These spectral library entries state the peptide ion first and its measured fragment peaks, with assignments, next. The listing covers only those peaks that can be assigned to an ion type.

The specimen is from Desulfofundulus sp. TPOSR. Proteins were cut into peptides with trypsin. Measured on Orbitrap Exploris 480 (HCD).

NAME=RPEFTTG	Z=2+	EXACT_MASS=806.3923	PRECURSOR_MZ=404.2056
| ProductMz | INTENSITY | assignment |
| --- | --- | --- |
| 613.312 | 1000 | b5-H2O |
| 631.323 | 829 | b5 |
| 177.088 | 775 | y2 |
| 530.274 | 674 | b4 |
| 383.206 | 581 | b3 |
| 603.328 | 430 | a5 |
| 120.081 | 362 | F immonium |
| 357.684 | 329 | b6-H2O 2+ |
| 254.162 | 237 | b2 |
| 502.281 | 214 | a4 |
| 307.160 | 194 | b5-H2O 2+ |
| 159.077 | 177 | y2-H2O |
| 185.093 | 99 | internal TT-H2O |
| 732.376 | 90 | b6 |
| 704.376 | 67 | a6 |
| 203.103 | 65 | internal TT |
| 365.195 | 44 | b3-H2O |
| 316.165 | 36 | b5 2+ |
| 714.367 | 27 | b6-H2O |
| 102.056 | 25 | E immonium |
| 227.104 | 21 | internal PE |
Confidence in the match: strong, 95%

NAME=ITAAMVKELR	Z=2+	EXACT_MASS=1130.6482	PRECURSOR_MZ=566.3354
| ProductMz | INTENSITY | assignment |
| --- | --- | --- |
| 917.526 | 1000 | y8 |
| 509.791 | 691 | y9 2+ |
| 846.491 | 519 | y7 |
| 775.452 | 481 | y6 |
| 644.411 | 479 | y5 |
| 459.267 | 461 | y8 2+ |
| 1018.576 | 356 | y9 |
| 545.343 | 314 | y4 |
| 187.145 | 311 | a2 |
| 215.140 | 271 | b2 |
| 423.749 | 256 | y7 2+ |
| 268.166 | 227 | b3-H2O |
| 288.205 | 217 | y2 |
| 197.129 | 200 | b2-H2O |
| 357.212 | 124 | b4 |
| 175.119 | 121 | y1 |
| 388.229 | 118 | y6 2+ |
| 557.329 | 87 | parent-H2O 2+ |
| 244.131 | 87 | internal TAA |
| 417.246 | 76 | y3 |
| 173.093 | 57 | internal TA |
| 375.172 | 57 | internal TAAM |
| 286.177 | 52 | b3 |
| 844.463 | 49 | b8 |
| 243.135 | 48 | internal EL |
| 488.257 | 48 | b5 |
| 145.098 | 48 | internal TA-CO |
| 104.053 | 44 | M immonium |
Confidence in the match: very strong, 99%

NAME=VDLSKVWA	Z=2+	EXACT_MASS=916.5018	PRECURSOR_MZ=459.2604
| ProductMz | INTENSITY | assignment |
| --- | --- | --- |
| 215.104 | 1000 | b2 |
| 187.108 | 944 | a2 |
| 543.315 | 902 | b5 |
| 428.288 | 838 | internal LSKV |
| 590.332 | 693 | y5 |
| 216.135 | 624 | internal SK |
| 818.445 | 557 | y7 |
| 703.418 | 503 | y6 |
| 525.304 | 449 | b5-H2O |
| 159.092 | 312 | W immonium |
| 444.247 | 310 | internal DLSK |
| 315.204 | 283 | internal SKV |
| 329.220 | 258 | internal LSK |
| 276.136 | 223 | y2 |
| 503.299 | 209 | y4 |
| 642.381 | 193 | b6 |
| 501.286 | 174 | internal SKVW |
| 286.157 | 169 | internal VW |
| 297.193 | 166 | internal SKV-H2O |
| 316.150 | 133 | internal DLS |
| 685.403 | 133 | y6-H2O |
| 624.376 | 119 | b6-H2O |
| 201.125 | 117 | internal LS |
| 375.205 | 116 | y3 |
| 198.125 | 76 | internal SK-H2O |
| 328.190 | 68 | b3 |
| 229.120 | 68 | internal DL |
| 572.323 | 55 | y5-H2O |
| 352.215 | 55 | y6 2+ |
| 801.429 | 50 | y7-NH3 |
| 828.457 | 48 | b7 |
| 258.162 | 45 | internal VW-CO |
| 800.438 | 43 | y7-H2O |
| 414.254 | 42 | internal KVW |
Confidence in the match: very strong, 99%